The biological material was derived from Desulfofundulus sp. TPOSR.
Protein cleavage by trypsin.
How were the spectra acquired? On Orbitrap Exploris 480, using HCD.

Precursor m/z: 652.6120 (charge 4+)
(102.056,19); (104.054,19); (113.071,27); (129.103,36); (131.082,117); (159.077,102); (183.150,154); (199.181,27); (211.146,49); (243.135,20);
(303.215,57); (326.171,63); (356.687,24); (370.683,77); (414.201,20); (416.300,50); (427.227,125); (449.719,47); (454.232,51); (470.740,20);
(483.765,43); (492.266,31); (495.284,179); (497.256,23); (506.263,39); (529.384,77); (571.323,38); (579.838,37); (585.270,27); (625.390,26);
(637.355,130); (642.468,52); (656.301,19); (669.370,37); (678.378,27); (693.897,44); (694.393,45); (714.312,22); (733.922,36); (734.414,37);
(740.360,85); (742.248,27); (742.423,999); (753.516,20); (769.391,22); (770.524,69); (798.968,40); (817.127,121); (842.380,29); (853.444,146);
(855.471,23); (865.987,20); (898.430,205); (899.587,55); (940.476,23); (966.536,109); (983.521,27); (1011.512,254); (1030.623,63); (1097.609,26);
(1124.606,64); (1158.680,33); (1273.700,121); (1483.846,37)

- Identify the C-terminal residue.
  Lysine, i.e. K.

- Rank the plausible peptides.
  ASPERDIELIPIDQMEQLLIRK
Confidence in the match: very strong, 99%

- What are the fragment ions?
  303.22 -> y2; 416.30 -> y3; 529.38 -> y4; 642.47 -> y5; 770.52 -> y6; 1030.62 -> y8; 1158.68 -> y9; 579.84 -> y9++; 1273.70 -> y10; 637.36 -> y10++; 693.90 -> y11++; 1483.85 -> y12; 742.42 -> y12++; 495.28 -> y12+++; 798.97 -> y13++; 817.13 -> y20+++; 159.08 -> b2; 656.30 -> b6; 769.39 -> b7; 898.43 -> b8; 449.72 -> b8++; 1011.51 -> b9; 506.26 -> b9++; 1124.61 -> b10; 129.10 -> y1-H2O; 571.32 -> y9-NH3++; 497.26 -> b9-H2O++; 131.08 -> a2; 983.52 -> a9; 183.15 -> int IP-CO; 211.15 -> int IP; 243.14 -> int IE; 326.17 -> int PID; 454.23 -> int PIDQ; 585.27 -> int PIDQM; 714.31 -> int PIDQME; 740.36 -> int PERDIE; 102.06 -> E immonium; 104.05 -> M immonium; 694.39 -> y11++ isotope

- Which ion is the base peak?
  The ion observed at m/z 742.423 is y12++. It represents the last 12 residues (PIDQMEQLLIRK), charge 2+.

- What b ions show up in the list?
  b2, b6, b7, b8, b9 and b10.

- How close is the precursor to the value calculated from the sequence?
  Taking 652.6098 as the calculated m/z, the error equals +3.3 ppm.

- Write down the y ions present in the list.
  y2, y3, y4, y5, y6, y8, y9, y10, y11, y12, y13 and y20.